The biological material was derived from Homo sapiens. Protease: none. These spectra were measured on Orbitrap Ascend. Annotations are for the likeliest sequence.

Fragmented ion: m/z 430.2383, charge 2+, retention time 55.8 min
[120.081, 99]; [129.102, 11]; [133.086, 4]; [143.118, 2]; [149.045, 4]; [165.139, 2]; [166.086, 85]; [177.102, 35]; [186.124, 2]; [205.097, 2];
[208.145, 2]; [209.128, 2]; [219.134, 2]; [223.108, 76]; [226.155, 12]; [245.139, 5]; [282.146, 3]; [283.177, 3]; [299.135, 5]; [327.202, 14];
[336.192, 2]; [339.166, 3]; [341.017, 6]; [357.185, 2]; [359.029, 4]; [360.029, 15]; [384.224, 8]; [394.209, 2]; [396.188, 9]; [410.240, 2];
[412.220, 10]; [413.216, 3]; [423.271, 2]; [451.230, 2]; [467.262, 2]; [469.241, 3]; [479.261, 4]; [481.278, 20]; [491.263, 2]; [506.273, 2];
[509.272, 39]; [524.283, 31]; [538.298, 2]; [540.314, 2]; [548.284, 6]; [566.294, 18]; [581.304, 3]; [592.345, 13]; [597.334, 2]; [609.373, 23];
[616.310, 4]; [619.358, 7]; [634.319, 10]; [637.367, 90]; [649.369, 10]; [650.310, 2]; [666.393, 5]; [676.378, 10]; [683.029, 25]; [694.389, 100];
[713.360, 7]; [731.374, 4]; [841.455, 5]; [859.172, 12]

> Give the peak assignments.
Imm-F 120.081 | y1 166.086 | y2-H2O 205.097 | b2-H2O 208.145 | b2-NH3 209.128 | y2 223.108 | b2 226.155 | internal-PPS 282.146 | internal-PSGG 299.135 | y3 336.192 | internal-PPSG 339.166 | internal-PPSGG 396.188 | b4 410.240 | internal-PSGGL 412.220 | b5 467.262 | internal-PSGGLG 469.241 | b6-H2O 506.273 | internal-PPSGGL 509.272 | b6 524.283 | a7 609.373 | y7-H2O 616.310 | b7-H2O 619.358 | y7 634.319 | b7 637.367 | a8 666.393 | b8-H2O 676.378 | b8 694.389 | y8-H2O 713.360 | y8 731.374

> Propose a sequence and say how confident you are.
KPPSGGLGF, 99%

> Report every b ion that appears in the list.
b2, b4, b5, b6, b7 and b8.

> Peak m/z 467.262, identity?
m/z 467.262: b5, the first 5 residues (KPPSG), charge 1+.

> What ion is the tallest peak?
That peak, m/z 694.389, is b8: the first 8 residues (KPPSGGLG), charge 1+.

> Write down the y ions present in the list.
y1, y2, y3, y7 and y8.